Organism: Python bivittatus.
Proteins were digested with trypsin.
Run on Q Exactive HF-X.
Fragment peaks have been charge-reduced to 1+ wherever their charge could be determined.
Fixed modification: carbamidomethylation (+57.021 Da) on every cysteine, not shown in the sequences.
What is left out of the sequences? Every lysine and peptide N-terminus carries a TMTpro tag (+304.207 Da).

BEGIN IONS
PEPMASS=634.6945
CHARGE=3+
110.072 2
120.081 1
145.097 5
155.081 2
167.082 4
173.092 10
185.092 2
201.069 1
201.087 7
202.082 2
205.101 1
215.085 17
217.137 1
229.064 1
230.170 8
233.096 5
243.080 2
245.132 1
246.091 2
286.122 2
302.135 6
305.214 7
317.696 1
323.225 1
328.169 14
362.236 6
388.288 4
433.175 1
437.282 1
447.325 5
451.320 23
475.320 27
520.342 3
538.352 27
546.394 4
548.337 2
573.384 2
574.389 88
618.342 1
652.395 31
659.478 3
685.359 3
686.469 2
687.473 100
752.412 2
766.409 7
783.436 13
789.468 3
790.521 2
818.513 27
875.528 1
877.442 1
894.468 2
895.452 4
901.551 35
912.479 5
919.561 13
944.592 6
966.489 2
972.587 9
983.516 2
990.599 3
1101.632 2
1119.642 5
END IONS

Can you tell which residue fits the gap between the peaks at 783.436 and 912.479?
They sit 129.043 apart, and that matches glutamate (E) (residue mass 129.043).

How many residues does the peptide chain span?
Residues: 12.

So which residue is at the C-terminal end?
Lysine, symbol K.

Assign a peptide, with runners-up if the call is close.
GIVLMTAEMNSK
Probability: 99%

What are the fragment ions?
687.473 b4; 574.389 b3; 901.551 b6-H2O; 652.395 y3; 538.352 y2; 475.320 b2; 818.513 b5; 451.320 y1; 215.085 MT-H2O internal; 919.561 b6; 783.436 y4; 173.092 TA internal; 972.587 b7-H2O; 201.087 AE internal; 766.409 y4-NH3; 305.214 tag ion; 362.236 b1; 302.135 TAE internal; 145.097 TA-CO internal; 1119.642 b8; 912.479 y5; 447.325 a2; 233.096 MT internal; 546.394 a3; 895.452 y5-NH3; 520.342 y2-H2O; 659.478 a4; 990.599 b7; 246.091 MN internal; 202.082 NS internal; 155.081 TA-H2O internal; 983.516 y6; 894.468 y5-H2O; 790.521 a5; 966.489 y6-NH3; 1101.632 b8-H2O; 317.696 y3-H2O 2+; 217.137 LM-CO internal; 433.175 MTAE internal; 205.101 MT-CO internal; 245.132 LM internal

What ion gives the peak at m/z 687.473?
The m/z 687.473 peak is b4, meaning the first 4 residues (GIVL), charge 1+.

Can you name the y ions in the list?
y1, y2, y3, y4, y5 and y6.

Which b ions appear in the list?
b1, b2, b3, b4, b5, b6, b7 and b8.

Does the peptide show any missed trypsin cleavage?
No site was missed.